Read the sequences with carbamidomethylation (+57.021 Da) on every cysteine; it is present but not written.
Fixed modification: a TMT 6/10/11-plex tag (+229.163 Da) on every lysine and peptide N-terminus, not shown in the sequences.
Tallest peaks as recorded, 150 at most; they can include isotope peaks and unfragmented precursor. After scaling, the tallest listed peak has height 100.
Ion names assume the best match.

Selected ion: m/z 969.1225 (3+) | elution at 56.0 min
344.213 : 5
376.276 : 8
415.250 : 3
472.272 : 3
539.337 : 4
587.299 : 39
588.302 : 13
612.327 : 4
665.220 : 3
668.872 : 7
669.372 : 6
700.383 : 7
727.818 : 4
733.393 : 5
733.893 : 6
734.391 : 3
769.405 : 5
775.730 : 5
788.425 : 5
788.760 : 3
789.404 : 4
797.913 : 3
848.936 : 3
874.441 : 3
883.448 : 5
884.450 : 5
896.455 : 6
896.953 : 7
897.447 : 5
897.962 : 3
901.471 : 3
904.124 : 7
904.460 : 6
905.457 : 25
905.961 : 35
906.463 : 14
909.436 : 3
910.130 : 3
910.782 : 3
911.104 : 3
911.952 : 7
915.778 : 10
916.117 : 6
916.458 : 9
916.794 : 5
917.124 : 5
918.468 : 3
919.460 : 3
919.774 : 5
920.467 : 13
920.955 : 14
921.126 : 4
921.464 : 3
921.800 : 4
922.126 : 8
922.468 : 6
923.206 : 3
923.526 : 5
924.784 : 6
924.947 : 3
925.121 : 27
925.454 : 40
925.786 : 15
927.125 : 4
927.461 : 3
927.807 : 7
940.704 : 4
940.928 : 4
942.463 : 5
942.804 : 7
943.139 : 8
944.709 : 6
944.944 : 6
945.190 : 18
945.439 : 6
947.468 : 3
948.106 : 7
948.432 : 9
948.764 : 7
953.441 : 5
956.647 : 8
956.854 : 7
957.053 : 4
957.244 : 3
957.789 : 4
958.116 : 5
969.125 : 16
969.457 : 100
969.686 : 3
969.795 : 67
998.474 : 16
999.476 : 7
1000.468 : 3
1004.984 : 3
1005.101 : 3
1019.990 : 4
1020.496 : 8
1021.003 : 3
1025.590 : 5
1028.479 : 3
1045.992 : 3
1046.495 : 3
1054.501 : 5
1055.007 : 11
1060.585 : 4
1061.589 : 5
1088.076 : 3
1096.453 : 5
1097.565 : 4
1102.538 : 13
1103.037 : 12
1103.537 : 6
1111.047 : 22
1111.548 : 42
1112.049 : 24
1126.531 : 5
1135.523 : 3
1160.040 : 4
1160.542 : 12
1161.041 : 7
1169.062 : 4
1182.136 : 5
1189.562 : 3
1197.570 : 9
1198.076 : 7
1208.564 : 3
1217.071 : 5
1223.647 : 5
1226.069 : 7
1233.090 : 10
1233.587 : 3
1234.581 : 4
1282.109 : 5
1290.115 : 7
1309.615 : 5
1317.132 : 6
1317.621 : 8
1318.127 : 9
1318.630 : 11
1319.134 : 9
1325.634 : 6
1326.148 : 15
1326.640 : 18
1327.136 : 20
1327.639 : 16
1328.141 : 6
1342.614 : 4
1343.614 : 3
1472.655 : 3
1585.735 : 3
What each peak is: 376.276 (y(1) +K) | 539.337 (y(2) +Y) | 923.526 (y(5) +NNR) | 1060.585 (y(6) +H) | 1223.647 (y(7) +Y) | 612.327 (y(7)++) | 668.872 (y(8)++ +I) | 733.393 (y(9)++ +E) | 797.913 (y(10)++ +E) | 905.457 (y(12)++ +NT) | 1019.990 (y(14)++ +ND) | 1160.040 (y(16)++ +LS[Phospho]) | 344.213 (b(1) +N) | 415.250 (b(2) +A) | 472.272 (b(3) +G) | 587.299 (b(4) +D) | 700.383 (b(5) +L) | 1096.453 (b(8) +S[Phospho]ND) | 789.404 (y(10)-NH3++) | 896.455 (y(12)-H2O++) | 1054.501 (y(15)-H3PO4++) | 1111.047 (y(16)-H3PO4++) | 769.405 (b(6)-H3PO4) | 883.448 (b(7)-H3PO4) | 998.474 (b(8)-H3PO4) | 1342.614 (b(11)-H3PO4) | 969.125 (p+++) | 588.302 (b(4) isotope) | 669.372 (y(8)++ isotope) | 733.893 (y(9)++ isotope) | 734.391 (y(9)++ 2nd isotope) | 884.450 (b(7)-H3PO4 isotope) | 896.953 (y(12)-H2O++ isotope) | 897.447 (y(12)-H2O++ 2nd isotope) | 905.961 (y(12)++ isotope) | 906.463 (y(12)++ 2nd isotope) | 999.476 (b(8)-H3PO4 isotope) | 1020.496 (y(14)++ isotope) | 1021.003 (y(14)++ 2nd isotope) | 1055.007 (y(15)-H3PO4++ isotope) | 1061.589 (y(6) isotope) | 1111.548 (y(16)-H3PO4++ isotope) | 1112.049 (y(16)-H3PO4++ 2nd isotope) | 1343.614 (b(11)-H3PO4 isotope)
Potential peptides:
- NAGDLS[Phospho]NDNTEEIYHNNRYK | 99%
Formula: C114[13C]8H188N33[15N]2O45P; Calculated mass: 2904.3445 Da; Explained intensity: 33%; Cleavages seen: 15 of 19; Organism: Plasmodium falciparum; Observed mass: 2904.346 Da

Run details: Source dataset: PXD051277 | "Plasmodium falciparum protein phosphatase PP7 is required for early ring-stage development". Biological source: Plasmodium falciparum 3D7. The protein sample was treated with trypsin for digestion. Mass spectrometer: Orbitrap Eclipse. Fragmentation method: CID.